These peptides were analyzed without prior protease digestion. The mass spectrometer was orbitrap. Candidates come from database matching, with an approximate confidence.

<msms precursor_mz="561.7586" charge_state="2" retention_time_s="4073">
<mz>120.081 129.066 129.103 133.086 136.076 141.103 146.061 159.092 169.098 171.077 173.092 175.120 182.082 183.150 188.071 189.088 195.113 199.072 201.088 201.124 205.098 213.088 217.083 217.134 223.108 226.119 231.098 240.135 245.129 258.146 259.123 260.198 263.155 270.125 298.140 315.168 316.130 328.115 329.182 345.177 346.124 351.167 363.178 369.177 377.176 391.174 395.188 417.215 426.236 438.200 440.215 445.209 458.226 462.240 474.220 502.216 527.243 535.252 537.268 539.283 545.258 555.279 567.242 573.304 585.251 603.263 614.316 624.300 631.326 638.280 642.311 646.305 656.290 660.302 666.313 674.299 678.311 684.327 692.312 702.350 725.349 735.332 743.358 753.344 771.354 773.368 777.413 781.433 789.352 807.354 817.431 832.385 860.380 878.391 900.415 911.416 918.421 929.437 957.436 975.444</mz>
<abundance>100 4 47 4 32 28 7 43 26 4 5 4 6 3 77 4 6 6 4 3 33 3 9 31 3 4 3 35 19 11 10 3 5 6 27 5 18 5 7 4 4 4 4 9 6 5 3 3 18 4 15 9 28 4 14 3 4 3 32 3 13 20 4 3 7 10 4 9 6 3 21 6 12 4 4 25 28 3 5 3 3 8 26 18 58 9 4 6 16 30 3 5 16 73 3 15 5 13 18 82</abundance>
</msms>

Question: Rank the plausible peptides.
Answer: {"FPAEKESEW": 0.99}

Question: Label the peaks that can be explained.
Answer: 120.081 = Imm-F | 141.103 = int. PA-CO | 159.092 = Imm-W | 169.098 = int. PA | 173.092 = int. AE-CO | 189.088 = int. ES-CO | 199.072 = int. ES-H2O | 201.088 = int. AE | 205.098 = y1+ | 217.083 = int. ES | 217.134 = a2+ | 240.135 = int. EK-H2O | 245.129 = b2+ | 258.146 = int. EK | 298.140 = int. PAE | 316.130 = y2-H2O+ | 328.115 = int. ESE-H2O | 329.182 = int. AEK | 345.177 = int. KES | 346.124 = int. ESE | 417.215 = a4+ | 426.236 = int. PAEK | 445.209 = b4+ | 458.226 = int. AEKE | 474.220 = int. EKES | 555.279 = int. PAEKE | 573.304 = b5+ | 642.311 = int. PAEKES | 660.302 = y5-H2O+ | 678.311 = y5+ | 702.350 = b6+ | 807.354 = y6+ | 860.380 = y7-H2O+ | 878.391 = y7+ | 900.415 = b8-H2O+ | 918.421 = b8+ | 957.436 = y8-H2O+ | 975.444 = y8+

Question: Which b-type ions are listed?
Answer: b2, b4, b5, b6 and b8.